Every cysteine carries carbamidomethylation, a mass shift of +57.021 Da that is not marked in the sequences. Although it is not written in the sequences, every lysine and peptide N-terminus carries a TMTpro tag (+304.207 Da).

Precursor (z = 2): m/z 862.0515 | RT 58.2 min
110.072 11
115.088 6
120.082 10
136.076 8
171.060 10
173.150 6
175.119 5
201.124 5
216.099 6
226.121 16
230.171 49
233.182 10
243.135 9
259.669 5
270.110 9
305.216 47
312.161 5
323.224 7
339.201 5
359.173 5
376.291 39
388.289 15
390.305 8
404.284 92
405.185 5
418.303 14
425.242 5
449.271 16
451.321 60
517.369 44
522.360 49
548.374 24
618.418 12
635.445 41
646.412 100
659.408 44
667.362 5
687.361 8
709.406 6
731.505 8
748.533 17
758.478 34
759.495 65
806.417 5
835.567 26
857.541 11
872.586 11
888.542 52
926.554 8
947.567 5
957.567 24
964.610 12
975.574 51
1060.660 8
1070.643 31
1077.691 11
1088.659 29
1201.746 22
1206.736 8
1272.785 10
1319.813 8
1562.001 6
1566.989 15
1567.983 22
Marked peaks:
451.321 y1 +K
522.360 y2 +A
635.445 y3 +L
748.533 y4 +L
835.567 y5 +S
964.610 y6 +E
1077.691 y7 +L
1206.736 y8 +E
1319.813 y9 +L
404.284 b1 +V
517.369 b2 +L
646.412 b3 +E
759.495 b4 +L
888.542 b5 +E
975.574 b6 +S
1088.659 b7 +L
1201.746 b8 +L
1272.785 b9 +A
731.505 y4-NH3
947.567 y6-NH3
1060.660 y7-NH3
957.567 b6-H2O
1070.643 b7-H2O
376.291 a1
618.418 a3
201.124 internal SL
243.135 internal LE
305.216 whole tag
Possible peptides:
#1 VLELESLLAK [almost certain]
Calculated mass: 1722.0788 Da
Share of listed intensity explained: 67%
Bonds covered: 9 of 9
Protein: Hamartin (Tsc1, Q9EP53)
Species: Mus musculus
Residues whose order the peaks leave open: none

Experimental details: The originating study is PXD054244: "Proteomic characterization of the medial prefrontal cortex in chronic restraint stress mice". Organism(s): Mus musculus. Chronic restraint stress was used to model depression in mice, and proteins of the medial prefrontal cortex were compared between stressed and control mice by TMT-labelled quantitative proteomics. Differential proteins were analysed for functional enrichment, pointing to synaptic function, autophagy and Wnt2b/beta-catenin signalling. Conditions of this sample: material: medial prefrontal cortex. For digestion, trypsin was used. Data acquired on Orbitrap Fusion Lumos.